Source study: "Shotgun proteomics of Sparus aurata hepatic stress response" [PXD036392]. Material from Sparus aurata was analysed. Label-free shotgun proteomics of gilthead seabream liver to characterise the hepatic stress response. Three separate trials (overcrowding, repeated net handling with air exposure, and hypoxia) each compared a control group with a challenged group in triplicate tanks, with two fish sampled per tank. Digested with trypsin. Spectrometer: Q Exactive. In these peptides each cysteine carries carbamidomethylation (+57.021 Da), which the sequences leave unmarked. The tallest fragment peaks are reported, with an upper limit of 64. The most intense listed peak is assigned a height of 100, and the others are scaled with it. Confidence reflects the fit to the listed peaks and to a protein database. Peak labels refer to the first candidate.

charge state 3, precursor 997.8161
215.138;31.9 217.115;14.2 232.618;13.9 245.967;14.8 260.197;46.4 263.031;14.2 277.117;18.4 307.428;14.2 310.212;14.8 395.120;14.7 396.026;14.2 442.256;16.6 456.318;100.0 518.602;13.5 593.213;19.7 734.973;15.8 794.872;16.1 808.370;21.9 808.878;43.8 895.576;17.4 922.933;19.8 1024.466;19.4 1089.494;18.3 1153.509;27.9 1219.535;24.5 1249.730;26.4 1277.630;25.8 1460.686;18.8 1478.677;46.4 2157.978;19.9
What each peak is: 260.20 -> y2, 456.32 -> y4, 1277.63 -> y11, 1478.68 -> b12, 808.37 -> b13++, 1153.51 -> b19++, 215.14 -> a2, 277.12 -> int FE, 310.21 -> int PVL
Best match: ELFESDLDRIMEHVEMAMEMVPVLK, 90%
PTMs: none
Formula: C130H211N31O41S4
Calculated mass: 2990.4262 Da
Precursor error: +0.1 ppm
Bond coverage: 6 of 24
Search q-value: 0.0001
From protein: Dimethylglycine dehydrogenase, mitochondrial (DMGDH, A0A671VKX2)
Protein positions: 341-365
Measured neutral mass: 2990.426 Da
Residues the ladder does not order: E1-E12, E15-E19, M20-V21, P22-V23, L24-K25